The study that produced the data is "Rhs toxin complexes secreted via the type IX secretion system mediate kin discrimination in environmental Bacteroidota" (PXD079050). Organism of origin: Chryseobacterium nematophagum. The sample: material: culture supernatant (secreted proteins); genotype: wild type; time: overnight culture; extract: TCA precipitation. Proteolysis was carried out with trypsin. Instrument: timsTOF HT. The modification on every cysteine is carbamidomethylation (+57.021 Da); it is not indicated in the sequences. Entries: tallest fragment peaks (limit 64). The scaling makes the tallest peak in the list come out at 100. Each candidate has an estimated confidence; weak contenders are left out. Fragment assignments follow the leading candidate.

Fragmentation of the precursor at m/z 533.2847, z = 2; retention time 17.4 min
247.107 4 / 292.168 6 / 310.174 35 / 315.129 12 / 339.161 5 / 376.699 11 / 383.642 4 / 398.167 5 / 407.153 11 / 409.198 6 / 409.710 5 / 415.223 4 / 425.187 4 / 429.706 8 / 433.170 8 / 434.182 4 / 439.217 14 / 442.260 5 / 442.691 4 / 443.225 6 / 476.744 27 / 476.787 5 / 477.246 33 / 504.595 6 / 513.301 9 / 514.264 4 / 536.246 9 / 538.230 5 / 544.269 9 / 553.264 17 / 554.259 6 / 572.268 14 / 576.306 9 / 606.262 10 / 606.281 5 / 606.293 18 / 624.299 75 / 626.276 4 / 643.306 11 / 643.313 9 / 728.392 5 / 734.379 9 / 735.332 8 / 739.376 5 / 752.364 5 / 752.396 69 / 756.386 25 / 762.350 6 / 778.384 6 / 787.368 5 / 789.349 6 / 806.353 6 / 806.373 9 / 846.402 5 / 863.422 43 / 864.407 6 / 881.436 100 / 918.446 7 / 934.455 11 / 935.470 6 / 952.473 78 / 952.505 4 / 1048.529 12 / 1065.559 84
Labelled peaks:
| m/z | ion |
|---|---|
| 292.168 | y_2-H2O |
| 310.174 | y_2 |
| 315.129 | int(ANE) |
| 376.699 | y_6²⁺ |
| 407.153 | int(NEY) |
| 439.217 | y_3 |
| 442.260 | b_4 |
| 443.225 | int(EKAN) |
| 476.744 | y_8²⁺ |
| 513.301 | b_5 |
| 553.264 | y_4 |
| 606.293 | y_5-H2O |
| 624.299 | y_5 |
| 728.392 | a_7 |
| 734.379 | y_6-H2O |
| 752.396 | y_6 |
| 756.386 | b_7 |
| 863.422 | y_7-H2O |
| 864.407 | y_7-NH3 |
| 881.436 | y_7 |
| 934.455 | y_8-H2O |
| 952.473 | y_8 |
| 1065.559 | prec |
What it could be:
1. IAEKANEYK (prob. 99%)
PTMs: none
Chemical formula: C47H76N12O16
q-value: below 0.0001
Observed mass: 1064.555 Da